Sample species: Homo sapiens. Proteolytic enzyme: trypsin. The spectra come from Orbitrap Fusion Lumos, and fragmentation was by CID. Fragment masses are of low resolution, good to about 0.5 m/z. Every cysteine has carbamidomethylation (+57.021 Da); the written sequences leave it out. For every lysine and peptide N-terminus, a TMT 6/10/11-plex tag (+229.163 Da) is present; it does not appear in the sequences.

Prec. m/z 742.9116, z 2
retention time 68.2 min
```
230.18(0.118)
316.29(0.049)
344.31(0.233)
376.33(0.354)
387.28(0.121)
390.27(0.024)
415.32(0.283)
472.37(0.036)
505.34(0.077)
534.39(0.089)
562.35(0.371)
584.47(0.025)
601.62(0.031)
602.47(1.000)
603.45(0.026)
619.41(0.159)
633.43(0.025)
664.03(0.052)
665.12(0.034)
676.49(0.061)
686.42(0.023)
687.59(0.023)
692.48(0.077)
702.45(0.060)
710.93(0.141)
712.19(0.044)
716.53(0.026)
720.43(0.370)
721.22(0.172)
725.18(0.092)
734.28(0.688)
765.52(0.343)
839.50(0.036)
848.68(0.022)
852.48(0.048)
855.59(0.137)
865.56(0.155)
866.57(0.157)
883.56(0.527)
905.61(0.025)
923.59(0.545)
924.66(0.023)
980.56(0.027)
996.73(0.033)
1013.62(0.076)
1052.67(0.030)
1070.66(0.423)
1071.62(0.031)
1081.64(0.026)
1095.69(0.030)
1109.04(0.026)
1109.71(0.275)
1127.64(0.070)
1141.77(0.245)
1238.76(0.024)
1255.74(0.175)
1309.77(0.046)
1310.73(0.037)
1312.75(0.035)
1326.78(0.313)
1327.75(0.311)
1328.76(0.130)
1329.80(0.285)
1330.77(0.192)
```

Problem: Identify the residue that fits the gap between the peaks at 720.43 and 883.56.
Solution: That is a gap of 163.13, so it matches tyrosine (Y) (residue mass 163.06).

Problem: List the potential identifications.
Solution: NAFGTYPEK, 0.99

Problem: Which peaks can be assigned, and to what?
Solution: 376.33 y1 | 505.34 y2 | 602.47 y3 | 765.52 y4 | 866.57 y5 | 923.59 y6 | 1070.66 y7 | 1141.77 y8 | 344.31 b1 | 415.32 b2 | 562.35 b3 | 619.41 b4 | 720.43 b5 | 883.56 b6 | 980.56 b7 | 1109.71 b8 | 584.47 y3-H2O | 848.68 y5-H2O | 905.61 y6-H2O | 1052.67 y7-H2O | 702.45 b5-H2O | 865.56 b6-H2O | 316.29 a1 | 387.28 a2 | 534.39 a3 | 692.48 a5 | 855.59 a6 | 1081.64 a8 | 734.28 precursor-H2O(2+) | 603.45 y3 M+1 | 924.66 y6 M+1 | 1071.62 y7 M+1

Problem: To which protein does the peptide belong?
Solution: Transcription factor 7 (TCF7, P36402), residues 363 to 371.